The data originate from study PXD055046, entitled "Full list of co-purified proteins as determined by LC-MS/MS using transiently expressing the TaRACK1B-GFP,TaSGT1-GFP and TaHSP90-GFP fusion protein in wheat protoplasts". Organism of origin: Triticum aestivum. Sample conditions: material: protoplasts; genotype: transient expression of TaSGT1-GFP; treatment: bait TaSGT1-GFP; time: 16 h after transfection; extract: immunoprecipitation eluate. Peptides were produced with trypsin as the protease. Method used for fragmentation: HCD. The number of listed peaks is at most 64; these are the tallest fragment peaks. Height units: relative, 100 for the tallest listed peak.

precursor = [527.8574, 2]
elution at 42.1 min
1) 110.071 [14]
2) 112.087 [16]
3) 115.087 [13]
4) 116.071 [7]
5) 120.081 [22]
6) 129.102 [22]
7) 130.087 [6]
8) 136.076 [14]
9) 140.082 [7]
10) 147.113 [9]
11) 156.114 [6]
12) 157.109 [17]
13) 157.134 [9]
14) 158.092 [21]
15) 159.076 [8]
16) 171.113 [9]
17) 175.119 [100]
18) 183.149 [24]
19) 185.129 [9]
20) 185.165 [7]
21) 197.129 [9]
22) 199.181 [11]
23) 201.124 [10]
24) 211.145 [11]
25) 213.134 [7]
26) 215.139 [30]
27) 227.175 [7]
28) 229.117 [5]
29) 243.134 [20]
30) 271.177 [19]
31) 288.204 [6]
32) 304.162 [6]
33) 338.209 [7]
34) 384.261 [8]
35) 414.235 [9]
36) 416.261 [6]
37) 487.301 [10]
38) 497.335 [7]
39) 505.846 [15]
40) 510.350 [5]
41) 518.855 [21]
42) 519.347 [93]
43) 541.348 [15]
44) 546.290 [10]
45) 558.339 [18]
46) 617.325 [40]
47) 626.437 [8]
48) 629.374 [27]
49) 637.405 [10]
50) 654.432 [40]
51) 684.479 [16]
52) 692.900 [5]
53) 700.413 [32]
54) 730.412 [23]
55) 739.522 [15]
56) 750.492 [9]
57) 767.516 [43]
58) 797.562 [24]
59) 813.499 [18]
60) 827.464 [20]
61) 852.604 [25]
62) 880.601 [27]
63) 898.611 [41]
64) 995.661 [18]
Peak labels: 175.119 y1; 288.204 y2; 684.479 y6; 797.562 y7; 898.611 y8; 541.348 b5; 271.177 b5(2+); 654.432 b6; 767.516 b7; 384.261 b7(2+); 880.601 b8; 157.109 y1-H2O; 158.092 y1-NH3; 637.405 b6-NH3; 750.492 b7-NH3; 626.437 a6; 739.522 a7; 852.604 a8; 518.855 p-H2O(2+); 519.347 p-NH3(2+); 171.113 internal LG; 197.129 internal TL-H2O; 199.181 internal LL-CO; 215.139 internal TL; 227.175 internal LL; 112.087 imm(R-NH3)
Candidate: RTLGLLLLR, probability 0.99
Elemental formula: C48H91N15O11; Precursor mass error: -1.9 ppm; Share of listed intensity explained: 56%; Cleavages seen: 7 of 8; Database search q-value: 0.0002
Further peaks fit a co-eluting peptide: LDPLALEER [z=2] - 229.117 b2; 304.162 y2; 546.290 y4; 617.325 y5; 730.412 y6; 827.464 y7